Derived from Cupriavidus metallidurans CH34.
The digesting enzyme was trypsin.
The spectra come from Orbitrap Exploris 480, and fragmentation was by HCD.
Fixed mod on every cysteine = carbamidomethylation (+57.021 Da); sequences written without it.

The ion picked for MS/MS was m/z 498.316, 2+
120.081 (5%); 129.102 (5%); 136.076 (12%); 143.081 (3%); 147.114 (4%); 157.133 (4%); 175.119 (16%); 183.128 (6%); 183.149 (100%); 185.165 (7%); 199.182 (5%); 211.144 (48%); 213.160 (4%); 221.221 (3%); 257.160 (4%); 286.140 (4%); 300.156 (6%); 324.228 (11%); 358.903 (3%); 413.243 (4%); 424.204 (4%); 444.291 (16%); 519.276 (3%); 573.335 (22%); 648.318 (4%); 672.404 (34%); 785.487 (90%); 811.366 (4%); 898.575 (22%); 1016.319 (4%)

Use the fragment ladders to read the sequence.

Since the precursor at m/z 498.316 has charge 2+, its neutral mass is 994.617 Da.

y series from the C-terminal end, starting value H2O + H+ (19.018):
y1 175.119: +156.101 = R
y 444.291: +269.172 = perhaps L/I + R (order unknown)
y 573.335: +129.044 = E
y 672.404: +99.069 = V
y 785.487: +113.083 = L/I
y 898.575: +113.088 = L/I
Final y -> MH+: 97.05 = P

b ladder as read from the N-terminus, with a proton (1.007) as the base:
b2 211.144: +210.137 = perhaps L/I + P (order unknown)
b3 324.228: +113.084 = L/I

Together the steps give PLLVE(269.172 Da)R, with each open stretch written as its mass. Each L may be isoleucine.

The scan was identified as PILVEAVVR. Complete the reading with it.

AVV weighs 269.174, for the gap of 269.172.
Calculated mass 994.618 Da; observed 994.617 Da.

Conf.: near certain
Peak identities: 175.119 (y1+); 183.149 (a2+); 185.165 (internal-LV-CO); 211.144 (b2+); 213.160 (internal-LV); 257.160 (y2-NH3+); 300.156 (internal-VEA); 324.228 (b3+); 444.291 (y4+); 573.335 (y5+); 672.404 (y6+); 785.487 (y7+); 898.575 (y8+)